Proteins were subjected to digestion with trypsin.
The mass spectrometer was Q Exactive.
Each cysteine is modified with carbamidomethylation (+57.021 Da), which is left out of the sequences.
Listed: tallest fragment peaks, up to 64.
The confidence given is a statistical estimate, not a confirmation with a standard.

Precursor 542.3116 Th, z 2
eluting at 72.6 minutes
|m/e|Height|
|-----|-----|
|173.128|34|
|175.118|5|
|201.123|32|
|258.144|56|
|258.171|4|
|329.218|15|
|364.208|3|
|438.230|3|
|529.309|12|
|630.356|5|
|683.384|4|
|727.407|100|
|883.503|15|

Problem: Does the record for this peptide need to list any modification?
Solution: No, nothing to report.

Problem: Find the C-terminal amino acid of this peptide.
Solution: Arginine, written R.

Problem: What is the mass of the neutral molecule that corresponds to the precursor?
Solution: 1082.609 Da. Working: subtract the proton mass 1.00728 from the m/z, then multiply by 2.

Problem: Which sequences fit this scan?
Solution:
  SLGVPTGPTVR (confidence 0.99)

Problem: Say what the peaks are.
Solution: y7 727.41, b3 258.14, a2 173.13, b2 201.12, y9 883.50, y5 529.31, y1 175.12, y6 630.36, y7 2+ 364.21

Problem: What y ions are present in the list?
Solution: y1, y5, y6, y7 and y9.

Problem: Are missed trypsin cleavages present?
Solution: Missed sites: 0.